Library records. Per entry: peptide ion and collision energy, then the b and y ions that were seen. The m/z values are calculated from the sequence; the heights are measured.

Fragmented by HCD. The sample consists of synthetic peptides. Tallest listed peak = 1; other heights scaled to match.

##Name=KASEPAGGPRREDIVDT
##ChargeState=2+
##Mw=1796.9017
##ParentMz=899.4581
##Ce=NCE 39
#peak_mz	rel_int	label
120.066	0.03	y(1)
200.139	0.18	b(2)
235.092	0.05	y(2)
287.171	0.09	b(3)
398.203	0.13	b(9) 2+
416.214	0.15	b(4)
618.826	0.14	b(12) 2+
641.325	0.24	b(7)
676.339	1.00	b(13) 2+
691.855	0.22	y(13) 2+
732.881	0.12	b(14) 2+
782.416	0.10	b(15) 2+
839.929	0.52	b(16) 2+

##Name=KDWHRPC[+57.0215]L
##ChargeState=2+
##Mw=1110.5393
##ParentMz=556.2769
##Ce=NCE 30
#peak_mz	rel_int	label
132.102	0.13	y(1)
244.129	0.36	b(2)
292.133	0.09	y(2)
341.676	0.12	y(5) 2+
362.188	0.01	b(5) 2+
389.185	0.51	y(3)
410.714	0.02	b(6) 2+
430.208	0.17	b(3)
434.716	0.54	y(6) 2+
490.730	0.18	b(7) 2+
492.229	0.63	y(7) 2+
545.286	0.57	y(4)
567.267	0.26	b(4)
682.345	0.78	y(5)
723.369	0.35	b(5)
868.425	1.00	y(6)
983.452	0.80	y(7)

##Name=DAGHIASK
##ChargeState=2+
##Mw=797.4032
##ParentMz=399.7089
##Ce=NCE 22
#peak_mz	rel_int	label
147.113	0.29	y(1)
187.071	0.41	b(2)
234.145	0.24	y(2)
244.093	0.07	b(3)
278.166	0.19	y(5) 2+
305.182	0.30	y(3)
306.677	0.96	y(6) 2+
342.195	0.98	y(7) 2+
381.152	0.33	b(4)
418.266	0.33	y(4)
494.236	0.24	b(5)
555.325	0.22	y(5)
565.273	0.26	b(6)
612.346	1.00	y(6)
652.305	0.21	b(7)
683.383	0.04	y(7)

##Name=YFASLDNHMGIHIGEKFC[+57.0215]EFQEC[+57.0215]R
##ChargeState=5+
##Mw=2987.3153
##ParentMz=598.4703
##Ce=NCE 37
#peak_mz	rel_int	label
175.119	0.70	y(1)
311.139	0.36	b(2)
335.150	0.95	y(2)
464.192	0.60	y(3)
592.251	0.78	y(4)
652.282	0.21	y(9) 2+
726.661	0.17	y(17) 3+
739.319	1.00	y(5)
745.314	0.24	y(11) 2+
801.856	0.16	y(12) 2+
868.362	0.65	y(6)
870.385	0.37	y(13) 2+
955.438	0.22	y(15) 2+
1020.958	0.15	y(16) 2+
1028.392	0.72	y(7)
1175.461	0.75	y(8)
1303.556	0.14	y(9)
1489.620	0.32	y(11)

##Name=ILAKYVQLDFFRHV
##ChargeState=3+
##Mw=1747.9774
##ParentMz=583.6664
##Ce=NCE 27
#peak_mz	rel_int	label
118.086	0.30	y(1)
227.175	0.31	b(2)
298.213	0.10	b(3)
558.315	0.12	y(4)
662.346	0.25	y(10) 2+
705.383	0.23	y(5)
726.393	0.26	y(11) 2+
761.912	1.00	y(12) 2+
816.456	0.14	b(13) 2+
818.454	0.57	y(13) 2+
820.410	0.23	y(6)
933.494	0.28	y(7)

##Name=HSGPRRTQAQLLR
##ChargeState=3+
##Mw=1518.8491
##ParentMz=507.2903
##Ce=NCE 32
#peak_mz	rel_int	label
175.119	1.00	y(1)
225.098	0.52	b(2)
346.191	0.08	b(6) 2+
560.292	0.27	b(10) 2+
616.834	0.58	b(11) 2+
648.386	0.14	y(11) 2+
673.376	0.76	b(12) 2+
691.902	0.25	y(12) 2+
829.489	0.11	y(7)

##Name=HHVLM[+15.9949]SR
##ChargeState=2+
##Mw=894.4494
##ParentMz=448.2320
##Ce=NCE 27
#peak_mz	rel_int	label
175.119	0.35	y(1)
275.125	0.47	b(2)
374.194	0.03	b(3)
379.703	1.00	y(6) 2+
522.270	0.26	y(4)
621.339	0.60	y(5)
758.398	0.25	y(6)

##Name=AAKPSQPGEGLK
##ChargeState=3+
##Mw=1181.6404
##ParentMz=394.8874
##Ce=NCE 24
#peak_mz	rel_int	label
143.081	0.14	b(2)
147.113	0.10	y(1)
271.176	0.04	b(3)
292.164	0.07	b(6) 2+
300.671	0.60	y(6) 2+
317.218	0.08	y(3)
369.201	0.02	b(8) 2+
446.261	0.03	y(4)
455.261	0.07	b(5)
456.743	0.05	y(9) 2+
503.282	0.18	y(5)
520.790	0.12	y(10) 2+
556.309	0.06	y(11) 2+
583.320	0.18	b(6)
600.335	1.00	y(6)
815.426	0.03	y(8)
912.479	0.05	y(9)

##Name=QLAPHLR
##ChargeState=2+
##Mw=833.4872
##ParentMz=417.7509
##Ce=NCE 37
#peak_mz	rel_int	label
175.119	0.74	y(1)
242.150	0.04	b(2)
261.661	0.51	y(4) 2+
288.203	0.28	y(2)
297.180	0.02	y(5) 2+
313.187	0.04	b(3)
425.262	0.42	y(3)
522.315	1.00	y(4)
593.352	0.76	y(5)
706.436	0.08	y(6)

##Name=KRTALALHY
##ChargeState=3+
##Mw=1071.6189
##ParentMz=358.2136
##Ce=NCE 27
#peak_mz	rel_int	label
182.081	0.86	y(1)
229.148	0.07	b(4) 2+
252.134	0.08	y(4) 2+
285.690	0.07	b(5) 2+
319.140	1.00	y(2)
432.224	0.33	y(3)
446.280	0.17	b(8) 2+
457.288	0.12	b(4)
472.769	0.20	y(8) 2+
503.261	0.90	y(4)
616.345	0.31	y(5)
641.409	0.26	b(6)
754.493	0.22	b(7)

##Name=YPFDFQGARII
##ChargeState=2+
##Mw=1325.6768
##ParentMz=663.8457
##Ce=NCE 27
#peak_mz	rel_int	label
132.102	0.01	y(1)
245.186	0.03	y(2)
261.123	0.17	b(2)
401.287	0.05	y(3)
402.740	0.02	y(7) 2+
408.192	0.07	b(3)
472.324	0.03	y(4)
523.219	0.13	b(4)
529.346	0.24	y(5)
533.788	0.05	y(9) 2+
541.756	0.09	b(9) 2+
582.314	1.00	y(10) 2+
598.298	0.15	b(10) 2+
657.404	0.18	y(6)
670.287	0.04	b(5)
798.346	0.05	b(6)
804.473	0.22	y(7)
855.367	0.01	b(7)
919.500	0.32	y(8)
926.404	0.01	b(8)
1066.568	0.43	y(9)
1082.505	0.02	b(9)
1163.621	0.10	y(10)
1195.589	0.01	b(10)

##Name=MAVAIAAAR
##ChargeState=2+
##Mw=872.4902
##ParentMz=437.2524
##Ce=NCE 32
#peak_mz	rel_int	label
175.119	0.13	y(1)
203.085	0.68	b(2)
246.156	0.01	y(2)
251.161	0.02	y(5) 2+
302.153	0.24	b(3)
317.193	0.10	y(3)
373.190	0.06	b(4)
388.230	0.43	y(4)
501.314	0.56	y(5)
572.352	1.00	y(6)
671.420	0.64	y(7)
742.457	0.34	y(8)

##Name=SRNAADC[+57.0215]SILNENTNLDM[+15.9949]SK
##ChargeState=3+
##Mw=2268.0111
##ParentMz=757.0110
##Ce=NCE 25
#peak_mz	rel_int	label
147.113	0.03	y(1)
234.145	0.10	y(2)
381.180	0.07	y(3)
431.677	0.18	b(8) 2+
488.219	0.30	b(9) 2+
496.207	0.41	y(4)
500.258	0.12	b(5)
544.761	0.20	b(10) 2+
591.259	0.13	y(10) 2+
601.783	0.12	b(11) 2+
609.291	0.15	y(5)
615.284	0.21	b(6)
647.801	0.13	y(11) 2+
666.304	0.42	b(12) 2+
723.326	0.28	b(13) 2+
723.334	0.28	y(6)
747.859	0.45	y(13) 2+
773.849	0.07	b(14) 2+
775.315	0.05	b(7)
824.382	0.26	y(7)
862.347	0.51	b(8)
887.413	0.06	b(16) 2+
938.425	0.47	y(8)
975.431	1.00	b(9)
1067.467	0.30	y(9)
1088.515	0.48	b(10)
1181.510	0.65	y(10)
1202.558	0.06	b(11)
1294.594	0.37	y(11)
1331.601	0.11	b(12)
1407.678	0.05	y(12)